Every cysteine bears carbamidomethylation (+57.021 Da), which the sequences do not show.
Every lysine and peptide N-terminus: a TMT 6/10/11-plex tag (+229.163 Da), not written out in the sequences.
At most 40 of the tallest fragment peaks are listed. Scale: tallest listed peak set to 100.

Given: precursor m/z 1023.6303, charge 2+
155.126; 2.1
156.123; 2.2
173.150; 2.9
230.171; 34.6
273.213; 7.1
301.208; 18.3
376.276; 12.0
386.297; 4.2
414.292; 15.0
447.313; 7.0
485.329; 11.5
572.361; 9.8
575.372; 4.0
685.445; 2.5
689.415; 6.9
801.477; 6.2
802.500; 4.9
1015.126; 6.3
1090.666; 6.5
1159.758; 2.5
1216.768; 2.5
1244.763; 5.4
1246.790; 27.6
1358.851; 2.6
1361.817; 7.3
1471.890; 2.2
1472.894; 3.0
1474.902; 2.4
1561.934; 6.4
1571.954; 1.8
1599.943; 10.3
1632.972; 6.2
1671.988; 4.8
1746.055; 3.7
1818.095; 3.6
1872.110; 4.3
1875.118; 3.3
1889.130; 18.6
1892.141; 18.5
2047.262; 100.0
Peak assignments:
ion	m/z
y1	376.276
y2	447.313
y3	575.372
y4	689.415
y5	802.500
y6	1159.758
y7	1246.790
y8	1361.817
y9	1474.902
y10	1561.934
y11	1632.972
y12	1746.055
b1	301.208
b2	414.292
b3	485.329
b4	572.361
b5	685.445
b8	1244.763
b10	1471.890
b11	1599.943
a1	273.213
a2	386.297
a8	1216.768
a11	1571.954
p-NH3++	1015.126
tag ion	230.171
b10 iso1	1472.894
Candidate sequences:
- ALASIDSKLNQAK [very high, 99%]
Chemical formula: C82[13C]12H163N20[15N]3O26; Calculated mass: 2045.2453 Da; Mass error: +0.4 ppm; Order not fixed by the main ion series: none

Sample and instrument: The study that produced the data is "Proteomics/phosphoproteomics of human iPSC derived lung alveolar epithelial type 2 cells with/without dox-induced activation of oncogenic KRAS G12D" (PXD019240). Derived from Homo sapiens. Sample details: strain: iPSC line with NKX2-1 GFP and SFTPC tdTomato reporters; material: iPSC-derived alveolar epithelial type 2 cells; genotype: doxycycline-inducible KRAS G12D in AAVS1; extract: whole proteome; tmt mix: doxycycline vs vehicle. Digestion: trypsin. The instrument was Q Exactive HF-X. Fragment m/z values are singly charged equivalents where a charge could be assigned, and as recorded otherwise.